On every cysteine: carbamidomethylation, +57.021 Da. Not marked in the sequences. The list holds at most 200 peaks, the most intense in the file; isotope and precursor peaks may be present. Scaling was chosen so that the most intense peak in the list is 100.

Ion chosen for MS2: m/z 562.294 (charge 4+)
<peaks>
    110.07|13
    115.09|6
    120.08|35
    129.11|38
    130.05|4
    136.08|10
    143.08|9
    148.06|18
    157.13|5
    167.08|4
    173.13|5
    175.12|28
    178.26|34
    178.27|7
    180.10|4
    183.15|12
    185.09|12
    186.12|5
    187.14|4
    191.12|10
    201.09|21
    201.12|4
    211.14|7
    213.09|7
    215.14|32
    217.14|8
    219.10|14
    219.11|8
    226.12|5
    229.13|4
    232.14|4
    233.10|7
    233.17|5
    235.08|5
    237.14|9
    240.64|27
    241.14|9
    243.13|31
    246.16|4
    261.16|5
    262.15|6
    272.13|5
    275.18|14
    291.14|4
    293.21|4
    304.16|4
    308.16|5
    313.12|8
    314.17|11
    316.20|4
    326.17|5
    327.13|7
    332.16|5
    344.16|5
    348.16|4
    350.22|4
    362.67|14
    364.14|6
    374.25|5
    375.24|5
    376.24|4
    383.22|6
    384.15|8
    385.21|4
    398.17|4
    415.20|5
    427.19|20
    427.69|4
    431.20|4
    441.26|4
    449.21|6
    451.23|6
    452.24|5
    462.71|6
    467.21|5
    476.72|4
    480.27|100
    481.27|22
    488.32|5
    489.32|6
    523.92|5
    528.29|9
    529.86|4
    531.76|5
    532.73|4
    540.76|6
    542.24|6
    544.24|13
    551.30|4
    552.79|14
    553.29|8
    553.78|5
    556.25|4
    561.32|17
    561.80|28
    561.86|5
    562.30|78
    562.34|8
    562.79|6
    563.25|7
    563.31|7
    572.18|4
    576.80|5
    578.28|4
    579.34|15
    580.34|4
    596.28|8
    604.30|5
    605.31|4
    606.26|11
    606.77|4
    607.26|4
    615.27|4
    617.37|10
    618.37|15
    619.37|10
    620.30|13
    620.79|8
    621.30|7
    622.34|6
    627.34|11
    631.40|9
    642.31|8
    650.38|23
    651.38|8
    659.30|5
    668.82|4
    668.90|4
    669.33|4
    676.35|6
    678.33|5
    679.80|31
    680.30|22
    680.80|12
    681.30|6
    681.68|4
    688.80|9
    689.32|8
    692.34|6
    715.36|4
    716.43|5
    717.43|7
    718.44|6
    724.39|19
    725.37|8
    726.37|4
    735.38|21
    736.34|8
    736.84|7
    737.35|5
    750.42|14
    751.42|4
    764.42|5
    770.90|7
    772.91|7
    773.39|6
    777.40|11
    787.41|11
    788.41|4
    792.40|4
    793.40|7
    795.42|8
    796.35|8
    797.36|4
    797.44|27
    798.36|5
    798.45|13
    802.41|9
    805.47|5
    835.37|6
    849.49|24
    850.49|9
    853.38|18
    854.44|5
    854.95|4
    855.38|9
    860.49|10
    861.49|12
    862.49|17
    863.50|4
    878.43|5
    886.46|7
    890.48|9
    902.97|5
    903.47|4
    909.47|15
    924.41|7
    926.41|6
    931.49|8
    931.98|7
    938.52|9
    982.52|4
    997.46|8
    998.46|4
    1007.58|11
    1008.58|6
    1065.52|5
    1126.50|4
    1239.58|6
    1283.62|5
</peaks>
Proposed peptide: LEAAGPYGSGHAQPLFAVPAHR
Match confidence: 99%
Lower-ranked matches: none found
Mods: none; Calculated mass: 2245.1392 Da; Matched intensity: 28%; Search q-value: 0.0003; Protein match: Single-stranded-DNA-specific exonuclease RecJ (recJ, Q2K916); Protein positions: 503-524; Protein's organism: Rhizobium etli
Assignments: imm. H (110.07), imm. F (120.08), imm. Y (136.08), y1 (175.12), a2 (215.14), int. AGP (226.12), y4++ (240.64), y4++ M+1 (241.14), b2 (243.13), int. EAA (272.13), b3 (314.17), y3 (383.22), b4 (385.21), y4 (480.27), y4 M+1 (481.27), y5 (579.34), y5 M+1 (580.34), b13++ (620.30), b13++ M+1 (620.79), y6 (650.38), y6 M+1 (651.38), b14++ (668.82), b14++ M+1 (669.33), b15++ (725.37), y15++ (772.91), y7 (797.44), y7 M+1 (798.45), y16++ (854.44), y16++ M+1 (854.95), y17++ (902.97), y17++ M+1 (903.47), y18++ (931.49), y18++ M+1 (931.98), y9 (1007.58), y9 M+1 (1008.58), b13 (1239.58)
Probable second peptide in the scan: EMGSVELLSR (2+), giving y2 (262.15), y3 (375.24), y4 (488.32), y5 (617.37), y6 (716.43), y8 (860.49)

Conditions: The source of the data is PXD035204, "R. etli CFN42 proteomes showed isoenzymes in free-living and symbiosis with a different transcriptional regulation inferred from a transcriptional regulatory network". Sampled organism(s): Rhizobium etli CFN 42. Experimental condition: strain: CFN42; material: bacteroids from root nodules; setting: symbiosis with Phaseolus vulgaris; time: 18 days post-inoculation. Digestion of the proteins employed trypsin. MS2 spectra: HCD, acquired on LTQ.